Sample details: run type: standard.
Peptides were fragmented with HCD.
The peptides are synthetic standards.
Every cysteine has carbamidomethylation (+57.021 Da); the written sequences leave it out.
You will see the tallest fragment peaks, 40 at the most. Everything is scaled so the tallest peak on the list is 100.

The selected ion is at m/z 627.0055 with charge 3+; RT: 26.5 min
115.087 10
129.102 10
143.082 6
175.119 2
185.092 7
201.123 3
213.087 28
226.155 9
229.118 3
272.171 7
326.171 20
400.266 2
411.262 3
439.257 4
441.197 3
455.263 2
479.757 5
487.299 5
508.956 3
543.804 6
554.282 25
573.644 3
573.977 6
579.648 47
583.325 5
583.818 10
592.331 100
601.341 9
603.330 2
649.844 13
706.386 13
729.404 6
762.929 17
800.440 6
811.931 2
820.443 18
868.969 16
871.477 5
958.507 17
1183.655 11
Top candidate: AAPDLLDPKSAAQNSKPR, firm, 99%
Chemical formula: C80H135N25O27; Precursor error: -0.7 ppm; Explained intensity: 93%; Cleavages seen: 17 of 17; Order not shown by the fragments: none
Fragment assignments: 115.087 a2 | 143.082 b2 | 175.119 y1 | 185.092 internal PD-CO | 201.123 internal DL-CO | 213.087 internal PD | 226.155 internal PK | 229.118 internal DL | 272.171 y2 | 326.171 internal PDL | 400.266 y3 | 439.257 internal PDLL | 455.263 internal PKSAA | 479.757 y9²⁺ | 487.299 y4 | 543.804 y10²⁺ | 554.282 internal PDLLD | 579.648 y16³⁺ | 583.818 y11-NH3²⁺ | 592.331 y11²⁺ | 601.341 y5 | 603.330 y17³⁺ | 649.844 y12²⁺ | 706.386 y13²⁺ | 729.404 y6 | 762.929 y14²⁺ | 800.440 y7 | 811.931 y15-NH3²⁺ | 820.443 y15²⁺ | 868.969 y16²⁺ | 871.477 y8 | 958.507 y9 | 1183.655 y11